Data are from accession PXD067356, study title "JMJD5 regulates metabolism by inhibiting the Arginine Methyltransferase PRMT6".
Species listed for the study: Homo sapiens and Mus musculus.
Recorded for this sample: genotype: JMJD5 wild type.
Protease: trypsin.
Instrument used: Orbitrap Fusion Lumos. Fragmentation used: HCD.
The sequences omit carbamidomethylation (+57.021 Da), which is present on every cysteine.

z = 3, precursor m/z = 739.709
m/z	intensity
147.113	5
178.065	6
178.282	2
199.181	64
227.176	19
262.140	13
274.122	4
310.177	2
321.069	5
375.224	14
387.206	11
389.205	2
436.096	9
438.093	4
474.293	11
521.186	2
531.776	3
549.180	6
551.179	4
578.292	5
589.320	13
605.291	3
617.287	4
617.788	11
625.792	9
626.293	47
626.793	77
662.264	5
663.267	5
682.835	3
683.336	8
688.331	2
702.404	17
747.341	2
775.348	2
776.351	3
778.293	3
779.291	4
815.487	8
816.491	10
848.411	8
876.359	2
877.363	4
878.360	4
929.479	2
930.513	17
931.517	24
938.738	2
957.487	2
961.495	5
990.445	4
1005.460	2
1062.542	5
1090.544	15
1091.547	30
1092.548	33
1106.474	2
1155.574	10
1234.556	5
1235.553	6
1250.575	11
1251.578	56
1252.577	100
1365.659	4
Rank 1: RMSMVVSGLTPEEFMLVYK
Conf.: 0.90
Other candidates: -
PTMs: none; Chemical formula: C99H161N23O28S3; Theoretical neutral mass: 2216.1044 Da; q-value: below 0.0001; Species: Homo sapiens; Residues the ladder does not order: R1-V5, V6-G8, P11-E12, E13-V17
Identified fragments:
147.113	5	y1
178.065	6	n/a
178.282	2	n/a
199.181	64	n/a
227.176	19	n/a
262.140	13	n/a
274.122	4	n/a
310.177	2	y2
321.069	5	n/a
375.224	14	n/a
387.206	11	n/a
389.205	2	n/a
436.096	9	n/a
438.093	4	n/a
474.293	11	n/a
521.186	2	n/a
531.776	3	b10++
549.180	6	n/a
551.179	4	n/a
578.292	5	y9++
589.320	13	n/a
605.291	3	b5
617.287	4	n/a
617.788	11	n/a
625.792	9	n/a
626.293	47	n/a
626.793	77	n/a
662.264	5	n/a
663.267	5	n/a
682.835	3	n/a
683.336	8	n/a
688.331	2	n/a
702.404	17	n/a
747.341	2	n/a
775.348	2	n/a
776.351	3	n/a
778.293	3	n/a
779.291	4	n/a
815.487	8	n/a
816.491	10	n/a
848.411	8	b8
876.359	2	n/a
877.363	4	n/a
878.360	4	n/a
929.479	2	y7
930.513	17	n/a
931.517	24	n/a
938.738	2	n/a
957.487	2	n/a
961.495	5	b9
990.445	4	n/a
1005.460	2	n/a
1062.542	5	b10
1090.544	15	n/a
1091.547	30	n/a
1092.548	33	n/a
1106.474	2	n/a
1155.574	10	y9
1234.556	5	n/a
1235.553	6	n/a
1250.575	11	n/a
1251.578	56	n/a
1252.577	100	n/a
1365.659	4	n/a
Likely co-fragmented peptide: LICCDILDVLDK, 2+, precursor 738.88. Ions: 227.18 is b2; 262.14 is y2; 375.22 is y3; 387.21 is b3; 474.29 is y4; 589.32 is y5; 662.26 is b5; 702.40 is y6; 775.35 is b6; 815.49 is y7; 930.51 is y8; 1090.54 is y9; 1250.58 is y10